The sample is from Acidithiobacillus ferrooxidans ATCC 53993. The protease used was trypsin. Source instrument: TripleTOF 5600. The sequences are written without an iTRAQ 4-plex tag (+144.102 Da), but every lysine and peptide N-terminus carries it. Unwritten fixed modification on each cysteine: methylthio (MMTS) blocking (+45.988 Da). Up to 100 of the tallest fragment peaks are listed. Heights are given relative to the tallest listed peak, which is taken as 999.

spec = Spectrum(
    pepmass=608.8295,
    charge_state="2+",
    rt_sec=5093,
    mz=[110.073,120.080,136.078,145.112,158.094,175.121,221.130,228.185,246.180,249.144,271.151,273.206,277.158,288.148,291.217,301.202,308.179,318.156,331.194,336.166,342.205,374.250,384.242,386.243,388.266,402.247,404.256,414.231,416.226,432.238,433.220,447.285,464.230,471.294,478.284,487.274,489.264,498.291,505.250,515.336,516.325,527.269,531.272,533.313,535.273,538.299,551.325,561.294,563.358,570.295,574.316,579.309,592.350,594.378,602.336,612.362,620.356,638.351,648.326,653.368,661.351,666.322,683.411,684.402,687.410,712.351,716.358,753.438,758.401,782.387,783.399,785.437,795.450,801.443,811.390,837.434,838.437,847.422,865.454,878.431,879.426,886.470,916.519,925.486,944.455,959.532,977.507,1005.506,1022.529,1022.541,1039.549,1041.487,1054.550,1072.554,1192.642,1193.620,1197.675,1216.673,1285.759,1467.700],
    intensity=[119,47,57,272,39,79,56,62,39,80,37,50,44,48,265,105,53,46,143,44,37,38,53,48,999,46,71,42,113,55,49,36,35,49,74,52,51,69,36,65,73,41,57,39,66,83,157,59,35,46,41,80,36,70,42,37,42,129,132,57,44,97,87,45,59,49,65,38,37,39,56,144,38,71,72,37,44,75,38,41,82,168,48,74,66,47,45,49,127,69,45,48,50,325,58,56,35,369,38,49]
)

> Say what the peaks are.
291.217 [y(1)] | 388.266 [y(2)] | 551.325 [y(3)] | 638.351 [y(4)] | 785.437 [y(5)] | 886.470 [y(6)] | 331.194 [b(1)] | 432.238 [b(2)] | 579.309 [b(3)] | 273.206 [y(1)-H2O] | 620.356 [y(4)-H2O] | 414.231 [b(2)-H2O] | 561.294 [b(3)-H2O] | 648.326 [b(4)-H2O] | 811.390 [b(5)-H2O] | 1216.673 [precursor] | 120.080 [imm F] | 136.078 [imm Y] | 145.112 [whole tag]

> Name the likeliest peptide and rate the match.
WTFSYPK
Conf.: 99%
Could also be: nothing close